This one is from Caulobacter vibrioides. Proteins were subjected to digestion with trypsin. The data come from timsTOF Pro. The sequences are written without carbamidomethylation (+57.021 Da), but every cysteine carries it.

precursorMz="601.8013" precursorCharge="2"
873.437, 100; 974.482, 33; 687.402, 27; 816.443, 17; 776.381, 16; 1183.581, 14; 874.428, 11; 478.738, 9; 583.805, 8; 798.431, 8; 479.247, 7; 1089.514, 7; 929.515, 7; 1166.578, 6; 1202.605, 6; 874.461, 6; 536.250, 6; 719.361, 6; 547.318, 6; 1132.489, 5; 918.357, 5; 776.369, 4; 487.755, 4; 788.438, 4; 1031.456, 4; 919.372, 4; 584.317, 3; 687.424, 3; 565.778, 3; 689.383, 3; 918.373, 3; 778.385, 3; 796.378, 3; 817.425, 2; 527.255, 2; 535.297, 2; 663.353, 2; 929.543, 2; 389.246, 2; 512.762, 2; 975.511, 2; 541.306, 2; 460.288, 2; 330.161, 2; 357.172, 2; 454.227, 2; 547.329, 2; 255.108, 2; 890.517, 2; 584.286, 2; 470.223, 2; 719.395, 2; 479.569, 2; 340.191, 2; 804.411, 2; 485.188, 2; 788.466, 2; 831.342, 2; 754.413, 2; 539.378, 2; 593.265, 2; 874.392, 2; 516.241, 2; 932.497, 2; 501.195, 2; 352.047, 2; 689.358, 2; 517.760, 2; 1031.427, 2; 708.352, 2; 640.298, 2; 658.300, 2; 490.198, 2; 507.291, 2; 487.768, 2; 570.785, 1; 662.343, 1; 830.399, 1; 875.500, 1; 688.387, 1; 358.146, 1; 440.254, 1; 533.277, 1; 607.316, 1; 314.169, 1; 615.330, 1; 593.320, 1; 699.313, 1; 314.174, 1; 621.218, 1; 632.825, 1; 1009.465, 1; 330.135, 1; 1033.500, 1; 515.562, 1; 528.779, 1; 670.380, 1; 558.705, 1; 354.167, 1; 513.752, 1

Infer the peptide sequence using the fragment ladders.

The precursor ion at m/z 601.8013 carries charge 2+, so its neutral mass is 1201.588 Da.

Take water plus a proton (19.018) as the start and read the y series from the C-terminus:
y(n) 389.246: +370.228 = a gap, not read here
y(n) 460.288: +71.042 = A
y(n) 547.318: +87.030 = S
y(n) 662.343: +115.025 = D
y(n) 719.361: +57.018 = G
y(n) 776.381: +57.020 = G
y(n) 873.437: +97.056 = P
y(n) 974.482: +101.045 = T
y(n) 1089.514: +115.032 = D
The gap from the last y ion to the whole peptide (MH+) is 113.08, which corresponds to L/I

That gives LDTPGGDSA(370.228 Da); these steps do not settle the rest. Any L could be I.

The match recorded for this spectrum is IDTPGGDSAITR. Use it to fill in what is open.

ITR accounts for the 370.228 gap (calc. 370.233).
The whole peptide comes to 1201.594 Da, against 1201.588 measured.

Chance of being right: 0.99
Labelled peaks:
- 389.246: y3
- 460.288: y4
- 547.318: y5
- 662.343: y6
- 719.361: y7
- 776.381: y8
- 873.437: y9
- 974.482: y10
- 487.755: y10^2
- 1089.514: y11
- 330.161: b3
- 478.738: y10-H2O^2
- 536.250: y11-H2O^2